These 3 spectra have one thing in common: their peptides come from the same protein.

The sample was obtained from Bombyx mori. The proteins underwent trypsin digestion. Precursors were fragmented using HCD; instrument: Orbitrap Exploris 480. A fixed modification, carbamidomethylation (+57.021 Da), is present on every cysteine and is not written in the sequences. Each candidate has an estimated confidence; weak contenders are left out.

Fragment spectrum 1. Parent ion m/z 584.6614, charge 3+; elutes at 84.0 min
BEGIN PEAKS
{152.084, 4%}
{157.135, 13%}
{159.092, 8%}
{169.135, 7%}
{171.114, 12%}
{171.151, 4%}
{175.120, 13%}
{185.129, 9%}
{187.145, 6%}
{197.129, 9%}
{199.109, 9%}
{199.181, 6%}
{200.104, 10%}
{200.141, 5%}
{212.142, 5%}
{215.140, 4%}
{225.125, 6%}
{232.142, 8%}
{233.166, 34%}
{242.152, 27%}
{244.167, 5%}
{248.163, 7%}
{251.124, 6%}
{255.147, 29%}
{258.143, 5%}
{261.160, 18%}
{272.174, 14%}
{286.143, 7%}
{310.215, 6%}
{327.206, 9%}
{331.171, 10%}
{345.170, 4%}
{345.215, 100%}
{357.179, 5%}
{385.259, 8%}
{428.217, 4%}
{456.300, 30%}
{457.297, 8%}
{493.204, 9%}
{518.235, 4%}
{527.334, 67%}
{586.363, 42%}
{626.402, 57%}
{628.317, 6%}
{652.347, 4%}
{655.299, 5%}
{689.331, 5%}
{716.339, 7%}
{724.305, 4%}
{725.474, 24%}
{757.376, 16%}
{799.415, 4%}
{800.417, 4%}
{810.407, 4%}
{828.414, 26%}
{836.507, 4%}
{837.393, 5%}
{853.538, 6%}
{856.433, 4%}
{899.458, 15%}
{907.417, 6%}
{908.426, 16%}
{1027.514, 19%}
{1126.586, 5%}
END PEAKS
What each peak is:
  175.120 y1 +R
  272.174 y2 +P
  385.259 y3 +L
  456.300 y4 +A
  527.334 y5 +A
  626.402 y6 +V
  725.474 y7 +V
  853.538 y8 +Q
  757.376 b6
  828.414 b7 +A
  899.458 b8 +A
  1027.514 b9 +Q
  1126.586 b10 +V
  255.147 y2-NH3
  836.507 y8-NH3
  810.407 b7-H2O
  800.417 a7
  157.135 int(AL-CO)
  171.114 int(VA)
  185.129 int(AL)
  200.104 int(AQ)
  242.152 int(IQ)
  327.206 int(QVV)
Assignment: KIQEEEAAQVVAALPR
Assignment confidence: near certain

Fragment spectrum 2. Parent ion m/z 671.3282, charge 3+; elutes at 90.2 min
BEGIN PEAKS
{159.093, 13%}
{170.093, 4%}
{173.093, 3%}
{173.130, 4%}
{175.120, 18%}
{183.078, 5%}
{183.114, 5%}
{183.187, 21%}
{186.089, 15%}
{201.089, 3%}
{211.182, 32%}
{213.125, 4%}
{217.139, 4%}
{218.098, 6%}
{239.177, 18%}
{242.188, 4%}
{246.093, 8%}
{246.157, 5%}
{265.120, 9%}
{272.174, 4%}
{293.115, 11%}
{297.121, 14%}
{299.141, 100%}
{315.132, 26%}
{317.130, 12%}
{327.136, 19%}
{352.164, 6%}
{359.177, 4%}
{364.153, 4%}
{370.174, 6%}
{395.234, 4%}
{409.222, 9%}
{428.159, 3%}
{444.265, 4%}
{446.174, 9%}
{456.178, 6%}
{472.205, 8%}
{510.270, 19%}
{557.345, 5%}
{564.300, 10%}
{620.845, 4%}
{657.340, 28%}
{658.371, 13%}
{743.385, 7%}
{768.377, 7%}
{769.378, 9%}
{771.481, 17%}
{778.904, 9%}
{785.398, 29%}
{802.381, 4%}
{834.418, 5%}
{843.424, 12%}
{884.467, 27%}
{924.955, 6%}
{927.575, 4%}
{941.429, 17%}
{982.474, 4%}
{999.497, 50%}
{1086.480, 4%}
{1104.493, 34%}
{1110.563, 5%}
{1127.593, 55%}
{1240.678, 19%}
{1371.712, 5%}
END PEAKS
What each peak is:
  175.120 y1 +R
  246.157 y2 +A
  409.222 y3 +Y
  510.270 y4 +T
  657.340 y5 +F
  785.398 y6 +Q
  884.467 y7 +V
  999.497 y8 +D
  1127.593 y9 +K
  564.300 y9 2+
  1240.678 y10 +I
  620.845 y10 2+
  1371.712 y11 +M
  743.385 y12 2+ +N
  778.904 y13 2+ +A
  843.424 y14 2+ +E
  924.955 y15 2+ +Y
  327.136 b2 +YY
  456.178 b3 +E
  802.381 b13 2+
  768.377 y6-NH3
  982.474 y8-NH3
  1110.563 y9-NH3
  834.418 y14-H2O 2+
  299.141 a2
  173.093 int(EA-CO)
  183.078 int(EA-H2O)
  186.089 int(AN)
  201.089 int(EA)
  218.098 int(NM-CO)
  242.188 int(IK)
  246.093 int(NM)
  265.120 int(TY)
  293.115 int(YE)
  297.121 int(EAN-H2O)
  315.132 int(EAN)
  317.130 int(ANM)
  359.177 int(NMI)
  364.153 int(YEA)
  446.174 int(EANM)
Assignment: YYEANMIKDVQFTYAR
Assignment confidence: near certain

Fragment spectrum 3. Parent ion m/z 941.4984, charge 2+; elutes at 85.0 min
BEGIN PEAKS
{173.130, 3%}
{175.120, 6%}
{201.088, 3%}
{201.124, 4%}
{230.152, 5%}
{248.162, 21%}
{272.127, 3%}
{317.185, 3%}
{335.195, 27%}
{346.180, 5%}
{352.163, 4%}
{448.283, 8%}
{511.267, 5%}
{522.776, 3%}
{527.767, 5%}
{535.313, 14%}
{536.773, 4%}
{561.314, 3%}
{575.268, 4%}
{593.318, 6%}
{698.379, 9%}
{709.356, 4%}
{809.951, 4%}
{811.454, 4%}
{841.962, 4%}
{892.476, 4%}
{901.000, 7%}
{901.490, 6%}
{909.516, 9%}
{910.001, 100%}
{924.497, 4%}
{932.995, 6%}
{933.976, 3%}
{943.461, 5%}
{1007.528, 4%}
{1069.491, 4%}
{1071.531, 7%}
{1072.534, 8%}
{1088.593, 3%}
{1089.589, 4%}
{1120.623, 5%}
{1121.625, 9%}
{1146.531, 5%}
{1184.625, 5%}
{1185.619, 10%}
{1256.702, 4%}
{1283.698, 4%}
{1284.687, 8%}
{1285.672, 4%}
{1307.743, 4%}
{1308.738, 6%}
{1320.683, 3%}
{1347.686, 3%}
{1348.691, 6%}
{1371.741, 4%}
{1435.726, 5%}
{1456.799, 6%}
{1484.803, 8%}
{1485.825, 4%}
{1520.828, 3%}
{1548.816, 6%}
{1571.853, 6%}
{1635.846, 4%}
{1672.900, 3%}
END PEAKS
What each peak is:
  248.162 y2 +TK
  335.195 y3 +S
  448.283 y4 +L
  535.313 y5 +S
  698.379 y6 +Y
  811.454 y7 +L
  1307.743 y12
  201.088 b2 +AE
  272.127 b3 +A
  575.268 b5 +M(+15.99)R
  1071.531 b10
  1184.625 b11 +L
  1347.686 b12 +Y
  230.152 y2-H2O
  317.185 y3-H2O
  1121.625 y10-H2O
  561.314 y10-H2O 2+
  511.267 b5-CH4SO
  527.767 b10-NH3 2+
  1120.623 b11-CH4SO
  709.356 b13-NH3 2+
  932.995 p-NH3 2+
  1072.534 b10 isotope
Assignment: AEAM(+15.99)RPAQSILYSLSTK
Assignment confidence: near certain

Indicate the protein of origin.
Vitellogenin (A0A8R2M827).